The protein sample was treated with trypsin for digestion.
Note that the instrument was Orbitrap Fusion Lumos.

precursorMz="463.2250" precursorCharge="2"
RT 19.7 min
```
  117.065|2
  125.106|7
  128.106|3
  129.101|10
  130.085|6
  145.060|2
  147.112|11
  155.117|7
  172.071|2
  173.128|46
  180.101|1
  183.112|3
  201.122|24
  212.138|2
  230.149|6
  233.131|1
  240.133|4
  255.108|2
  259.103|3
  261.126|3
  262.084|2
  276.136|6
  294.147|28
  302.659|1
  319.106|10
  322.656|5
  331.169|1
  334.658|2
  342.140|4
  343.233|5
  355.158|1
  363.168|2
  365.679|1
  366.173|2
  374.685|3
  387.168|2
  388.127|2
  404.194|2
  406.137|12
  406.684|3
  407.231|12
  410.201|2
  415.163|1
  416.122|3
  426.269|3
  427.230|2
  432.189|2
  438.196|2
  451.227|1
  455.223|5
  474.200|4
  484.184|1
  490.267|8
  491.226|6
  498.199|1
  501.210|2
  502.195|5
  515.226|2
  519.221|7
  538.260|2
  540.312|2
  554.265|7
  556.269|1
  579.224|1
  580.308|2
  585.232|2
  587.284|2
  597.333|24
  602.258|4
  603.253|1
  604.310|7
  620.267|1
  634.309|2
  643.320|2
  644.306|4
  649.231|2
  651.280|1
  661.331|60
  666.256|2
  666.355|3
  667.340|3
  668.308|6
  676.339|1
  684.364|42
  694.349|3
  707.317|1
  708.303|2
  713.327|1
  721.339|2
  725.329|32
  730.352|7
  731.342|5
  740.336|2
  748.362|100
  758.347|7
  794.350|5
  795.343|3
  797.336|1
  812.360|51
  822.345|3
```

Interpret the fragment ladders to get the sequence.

The uncharged mass of the precursor at m/z 463.2250 (2+) is 924.435 Da.

The y series goes from the C-terminus, and its starting value is water plus a proton (19.018):
y1 147.112: +128.094 = K
y2 294.147: +147.035 = M(+15.99)
y3 407.231: +113.084 = L/I
y4 554.265: +147.034 = M(+15.99)
y5 668.308: +114.043 = N
y6 725.329: +57.021 = G
y7 812.360: +87.031 = S
MH+ - last y ion: 113.08 = L/I

b ladder, read from the N-terminal end, beginning with a proton (1.007):
b2 201.122: +200.115 = possibly L/I + S, or T + V (order not shown)
b? 519.221: +318.099 = a stretch that the mass alone does not identify
From the last b ion to the whole peptide (MH+ - H2O): 388.21 = a stretch that the mass alone does not identify

Sequence matched: LSGNM(ox)IM(ox)K (theoretical mass 924.441 Da). The steps do not tell L from I, so the letters chosen there are not shown by the ladders.

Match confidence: almost certain, 99%
Ions assigned: y1-H2O = 129.10, y1-NH3 = 130.09, y1 = 147.11, a2 = 173.13, b2-H2O = 183.11, b2 = 201.12, a3 = 230.15, b3-H2O = 240.13, internal SGN = 259.10, y2-H2O = 276.14, y2 = 294.15, y5-CH4SO^2+ = 302.66, internal GNM(ox) = 319.11, y6-CH4SO^2+ = 331.17, y5^2+ = 334.66, y3-CH4SO = 343.23, b4-NH3 = 355.16, y6^2+ = 363.17, y7-CH4SO^2+ = 374.69, internal SGNM(ox) = 406.14, y7^2+ = 406.68, y3 = 407.23, internal GNM(ox)I = 432.19, b5-CH4SO = 455.22, y4-CH4SO = 490.27, a5 = 491.23, b5-H2O = 501.21, b5-NH3 = 502.20, b5 = 519.22, y4 = 554.27, y5-CH4SO = 604.31, y5-NH3 = 651.28, y6-CH4SO = 661.33, y5 = 668.31, y6-NH3 = 708.30, y6 = 725.33, y7-CH4SO = 748.36, y7-H2O = 794.35, y7 = 812.36